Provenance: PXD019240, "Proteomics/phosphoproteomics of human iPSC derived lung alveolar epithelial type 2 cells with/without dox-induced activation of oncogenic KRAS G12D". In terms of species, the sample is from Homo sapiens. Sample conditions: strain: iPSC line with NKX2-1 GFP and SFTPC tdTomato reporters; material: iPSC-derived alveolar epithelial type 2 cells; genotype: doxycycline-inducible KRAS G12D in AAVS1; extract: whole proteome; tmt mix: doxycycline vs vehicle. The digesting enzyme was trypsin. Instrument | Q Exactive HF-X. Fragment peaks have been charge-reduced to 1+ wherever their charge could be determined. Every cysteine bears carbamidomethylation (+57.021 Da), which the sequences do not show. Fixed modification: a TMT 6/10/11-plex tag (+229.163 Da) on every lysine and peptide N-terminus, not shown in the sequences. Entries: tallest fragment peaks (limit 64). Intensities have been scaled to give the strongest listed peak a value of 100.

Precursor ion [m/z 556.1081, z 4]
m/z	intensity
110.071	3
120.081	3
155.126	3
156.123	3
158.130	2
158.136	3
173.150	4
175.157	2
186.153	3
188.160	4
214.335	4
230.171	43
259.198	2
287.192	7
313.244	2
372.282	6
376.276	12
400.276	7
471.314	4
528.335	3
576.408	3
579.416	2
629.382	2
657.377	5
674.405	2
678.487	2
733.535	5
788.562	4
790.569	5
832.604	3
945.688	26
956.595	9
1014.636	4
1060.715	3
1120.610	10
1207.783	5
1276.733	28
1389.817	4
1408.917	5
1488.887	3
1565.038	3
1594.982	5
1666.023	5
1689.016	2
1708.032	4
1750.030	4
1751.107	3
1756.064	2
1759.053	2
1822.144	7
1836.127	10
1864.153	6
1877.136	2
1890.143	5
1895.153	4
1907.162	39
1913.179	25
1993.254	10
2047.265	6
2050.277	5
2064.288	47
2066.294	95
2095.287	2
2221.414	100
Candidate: GIAGEKFDIVKK
P(correct): 0.99
PTMs: only the fixed ones
Formula: C92[13C]16H181N19[15N]4O25
Error: +0.7 ppm
Matched intensity: 45%
Protein's organism: Homo sapiens
Measured neutral mass: 2220.403 Da
Explained peaks: 2221.41 -> precursor | 230.17 -> whole tag | 1276.73 -> b8 | 945.69 -> y4 | 376.28 -> y1 | 400.28 -> b2 | 287.19 -> b1 | 1822.14 -> y10 | 372.28 -> a2 | 733.54 -> y2 | 657.38 -> b5 | 1207.78 -> y6 | 471.31 -> b3 | 1014.64 -> b6 | 1389.82 -> b9 | 1565.04 -> y7 | 832.60 -> y3 | 1060.72 -> y5 | 120.08 -> Imm-F | 1751.11 -> y9 | 528.34 -> b4 | 1488.89 -> b10 | 629.38 -> a5 | 259.20 -> a1